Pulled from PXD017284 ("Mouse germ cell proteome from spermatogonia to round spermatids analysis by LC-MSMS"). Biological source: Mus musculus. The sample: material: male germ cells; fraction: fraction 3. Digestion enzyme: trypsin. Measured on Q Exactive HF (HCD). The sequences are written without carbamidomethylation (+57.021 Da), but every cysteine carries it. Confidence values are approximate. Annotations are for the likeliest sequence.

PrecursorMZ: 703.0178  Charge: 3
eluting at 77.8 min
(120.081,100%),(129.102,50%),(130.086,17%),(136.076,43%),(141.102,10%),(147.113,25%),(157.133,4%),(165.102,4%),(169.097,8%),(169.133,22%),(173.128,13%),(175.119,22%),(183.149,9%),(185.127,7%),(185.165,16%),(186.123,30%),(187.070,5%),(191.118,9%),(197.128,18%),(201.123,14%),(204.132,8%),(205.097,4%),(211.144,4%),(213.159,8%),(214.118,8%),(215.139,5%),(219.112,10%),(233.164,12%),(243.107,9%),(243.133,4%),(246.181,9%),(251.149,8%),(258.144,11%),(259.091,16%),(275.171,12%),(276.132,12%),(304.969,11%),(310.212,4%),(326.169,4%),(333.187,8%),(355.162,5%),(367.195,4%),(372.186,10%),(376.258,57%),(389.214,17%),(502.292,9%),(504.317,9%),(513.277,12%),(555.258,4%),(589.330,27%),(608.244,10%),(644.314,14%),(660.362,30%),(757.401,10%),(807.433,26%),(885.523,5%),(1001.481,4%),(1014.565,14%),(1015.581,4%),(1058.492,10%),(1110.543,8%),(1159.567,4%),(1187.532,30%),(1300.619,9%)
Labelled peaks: 147.113 (y1 +K), 275.171 (y2 +Q), 389.214 (y3 +N), 502.292 (y4 +I), 589.330 (y5 +S), 660.362 (y6 +A), 807.433 (y7 +F), 513.277 (b4), 644.314 (b5 +M), 757.401 (b6 +I), 1001.481 (b8 +ED), 1058.492 (b9 +G), 1187.532 (b10 +E), 1300.619 (b11 +I), 129.102 (y1-18), 130.086 (y1-17), 258.144 (y2-17), 372.186 (y3-17), 173.128 (SI-28 internal), 185.165 (VL-28 internal), 187.070 (GE internal), 191.118 (FA-28 internal), 201.123 (SI internal), 213.159 (VL internal), 215.139 (IE-28 internal), 219.112 (FA internal), 243.107 (NQ internal), 243.133 (IE internal), 251.149 (LH internal), 120.081 (imm F), 136.076 (imm Y)
Possible peptides: {"YVLHMIEDGEIFASINQK": "99%"}
Elemental formula: C95H147N23O29S | Monoisotopic mass: 2106.0456 Da | Precursor error: -6.6 ppm | Intensity explained: 61% | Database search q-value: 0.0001 | Species: Mus musculus | Order not fixed by the main ion series: Y1-H4, E7-D8